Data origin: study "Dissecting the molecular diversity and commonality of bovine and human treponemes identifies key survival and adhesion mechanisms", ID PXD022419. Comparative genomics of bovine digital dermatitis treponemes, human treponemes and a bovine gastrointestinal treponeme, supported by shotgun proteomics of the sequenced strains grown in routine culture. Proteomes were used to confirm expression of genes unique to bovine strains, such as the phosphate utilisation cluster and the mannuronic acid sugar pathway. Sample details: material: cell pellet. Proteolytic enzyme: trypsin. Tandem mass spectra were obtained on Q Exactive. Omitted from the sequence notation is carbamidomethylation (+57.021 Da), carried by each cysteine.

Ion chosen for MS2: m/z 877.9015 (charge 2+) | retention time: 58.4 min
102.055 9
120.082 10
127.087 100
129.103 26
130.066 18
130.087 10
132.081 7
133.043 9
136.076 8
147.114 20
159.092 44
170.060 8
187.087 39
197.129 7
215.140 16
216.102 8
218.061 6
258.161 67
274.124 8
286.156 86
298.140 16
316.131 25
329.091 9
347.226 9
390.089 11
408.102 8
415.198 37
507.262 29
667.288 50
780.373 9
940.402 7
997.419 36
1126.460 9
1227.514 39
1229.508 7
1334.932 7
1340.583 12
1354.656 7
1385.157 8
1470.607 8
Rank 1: VWELTEGCICCSLK
Estimated confidence: 0.99
Modifications: only the fixed ones
Formula: C74H119N19O24S3
Calculated mass: 1753.7837 Da
Precursor error: +2.7 ppm
Peak assignments:
102.055 9 E immonium
120.082 10 none
127.087 100 none
129.103 26 y1-H2O
130.066 18 none
130.087 10 y1-NH3
132.081 7 none
133.043 9 C(cam) immonium
136.076 8 none
147.114 20 y1
159.092 44 W immonium
170.060 8 none
187.087 39 none
197.129 7 int LT-H2O
215.140 16 int LT
216.102 8 none
218.061 6 int GC
258.161 67 a2
274.124 8 int CI
286.156 86 b2
298.140 16 none
316.131 25 int WE
329.091 9 none
347.226 9 y3
390.089 11 int CCS-H2O
408.102 8 int CCS
415.198 37 b3
507.262 29 y4
667.288 50 y5
780.373 9 y6
940.402 7 y7
997.419 36 y8
1126.460 9 y9
1227.514 39 y10
1229.508 7 none
1334.932 7 none
1340.583 12 y11
1354.656 7 none
1385.157 8 none
1470.607 8 none